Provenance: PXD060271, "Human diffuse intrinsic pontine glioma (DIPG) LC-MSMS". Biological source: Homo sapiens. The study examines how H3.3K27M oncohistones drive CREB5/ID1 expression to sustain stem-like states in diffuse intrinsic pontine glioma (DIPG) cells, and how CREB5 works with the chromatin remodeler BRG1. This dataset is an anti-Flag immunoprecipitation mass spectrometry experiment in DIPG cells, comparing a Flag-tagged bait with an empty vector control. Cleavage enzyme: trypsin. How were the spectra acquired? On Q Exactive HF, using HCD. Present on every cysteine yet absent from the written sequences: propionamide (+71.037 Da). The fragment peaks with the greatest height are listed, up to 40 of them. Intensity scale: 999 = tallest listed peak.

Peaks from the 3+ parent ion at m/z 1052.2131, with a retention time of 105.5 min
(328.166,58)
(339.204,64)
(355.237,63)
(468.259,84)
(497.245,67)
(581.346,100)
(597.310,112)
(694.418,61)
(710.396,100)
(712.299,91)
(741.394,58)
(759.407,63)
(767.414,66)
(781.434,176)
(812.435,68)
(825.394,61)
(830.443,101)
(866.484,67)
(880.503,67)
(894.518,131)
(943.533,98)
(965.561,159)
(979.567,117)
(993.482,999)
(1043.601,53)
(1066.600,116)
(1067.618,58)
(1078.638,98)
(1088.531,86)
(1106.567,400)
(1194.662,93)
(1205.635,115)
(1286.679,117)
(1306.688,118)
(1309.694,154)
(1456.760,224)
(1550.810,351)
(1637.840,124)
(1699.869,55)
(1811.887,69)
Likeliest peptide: VCTTVAIAIVAETCSPFTVLPALMNEYR
Confidence in the match: good
Runners-up: none in contention
Modifications: only the fixed ones | Error: +8.3 ppm | Matched intensity: 54% | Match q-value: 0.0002 | Neutral mass: 3153.617 Da | Residues whose order the peaks leave open: V1-I7, V10-T13, P16-F17, P21-A22, M24-R28
Peak labels: 712.30 (y5), 825.39 (y6), 993.48 (y8), 497.25 (y8²⁺), 1106.57 (y9), 1205.64 (y10), 1306.69 (y11), 1550.81 (y13), 1637.84 (y14), 1811.89 (y15), 759.41 (b7), 830.44 (b8), 943.53 (b9), 741.39 (b7-H2O), 812.44 (b8-H2O), 355.24 (internal-VAIA)